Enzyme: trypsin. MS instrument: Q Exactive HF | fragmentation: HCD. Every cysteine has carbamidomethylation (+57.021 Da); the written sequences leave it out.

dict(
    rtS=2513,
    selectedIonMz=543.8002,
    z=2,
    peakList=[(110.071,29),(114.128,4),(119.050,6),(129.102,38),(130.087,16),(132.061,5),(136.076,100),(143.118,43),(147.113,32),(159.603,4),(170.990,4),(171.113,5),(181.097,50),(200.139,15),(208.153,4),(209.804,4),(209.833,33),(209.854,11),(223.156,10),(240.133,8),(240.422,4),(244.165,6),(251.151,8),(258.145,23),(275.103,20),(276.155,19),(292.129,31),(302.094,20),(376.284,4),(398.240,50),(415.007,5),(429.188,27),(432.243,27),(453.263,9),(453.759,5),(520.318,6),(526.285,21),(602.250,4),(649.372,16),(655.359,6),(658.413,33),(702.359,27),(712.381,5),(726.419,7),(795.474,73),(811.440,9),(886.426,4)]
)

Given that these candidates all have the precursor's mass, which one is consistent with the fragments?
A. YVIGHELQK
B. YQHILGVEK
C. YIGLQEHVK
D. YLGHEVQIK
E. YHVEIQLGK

(B)

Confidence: confident
Ion assignments: 110.071 -> H immonium; 129.102 -> y1-H2O; 130.087 -> y1-NH3; 136.076 -> Y immonium; 143.118 -> internal LG-CO; 147.113 -> y1; 171.113 -> internal LG; 223.156 -> internal HI-CO; 251.151 -> internal HI; 258.145 -> y2-H2O; 275.103 -> b2-NH3; 276.155 -> y2; 292.129 -> b2; 398.240 -> y7²⁺; 429.188 -> b3; 432.243 -> y4; 453.263 -> y8-H2O²⁺; 453.759 -> y8-NH3²⁺; 655.359 -> b5; 658.413 -> y6; 712.381 -> b6; 795.474 -> y7; 811.440 -> b7